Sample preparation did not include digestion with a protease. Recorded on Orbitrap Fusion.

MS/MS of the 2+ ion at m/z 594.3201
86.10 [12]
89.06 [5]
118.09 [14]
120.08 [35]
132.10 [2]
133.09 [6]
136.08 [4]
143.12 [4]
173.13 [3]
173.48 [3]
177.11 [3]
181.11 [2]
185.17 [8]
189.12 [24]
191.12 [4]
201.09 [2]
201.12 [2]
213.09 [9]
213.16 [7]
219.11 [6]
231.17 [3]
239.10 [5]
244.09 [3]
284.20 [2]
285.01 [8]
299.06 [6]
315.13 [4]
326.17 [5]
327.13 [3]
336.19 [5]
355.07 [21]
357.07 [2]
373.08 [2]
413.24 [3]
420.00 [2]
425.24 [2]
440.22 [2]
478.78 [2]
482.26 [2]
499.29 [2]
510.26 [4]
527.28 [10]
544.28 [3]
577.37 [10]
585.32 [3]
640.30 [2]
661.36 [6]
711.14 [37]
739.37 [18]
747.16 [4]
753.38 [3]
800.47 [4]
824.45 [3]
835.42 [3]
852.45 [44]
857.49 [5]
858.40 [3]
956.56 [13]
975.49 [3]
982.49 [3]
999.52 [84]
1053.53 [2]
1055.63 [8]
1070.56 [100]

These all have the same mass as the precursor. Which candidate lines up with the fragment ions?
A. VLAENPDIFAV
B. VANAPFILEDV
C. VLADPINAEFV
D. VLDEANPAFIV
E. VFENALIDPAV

Answer A: VLAENPDIFAV.

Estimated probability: 99%
Annotation:
86.10 → imm L/I
118.09 → y1
120.08 → imm F
185.17 → a2
189.12 → y2
191.12 → internal FA-CO
201.09 → internal AE
213.09 → internal PD
213.16 → b2
219.11 → internal FA
244.09 → internal EN
284.20 → b3
315.13 → internal AEN
326.17 → internal PDI
327.13 → internal NPD
336.19 → y3
413.24 → b4
440.22 → internal NPDI
499.29 → a5
510.26 → b5-NH3
527.28 → b5
544.28 → internal PDIFA
585.32 → parent-H2O++
661.36 → y6
739.37 → b7
824.45 → a8
835.42 → b8-NH3
852.45 → b8
975.49 → y9
982.49 → b9-NH3
999.52 → b9
1053.53 → b10-NH3
1070.56 → b10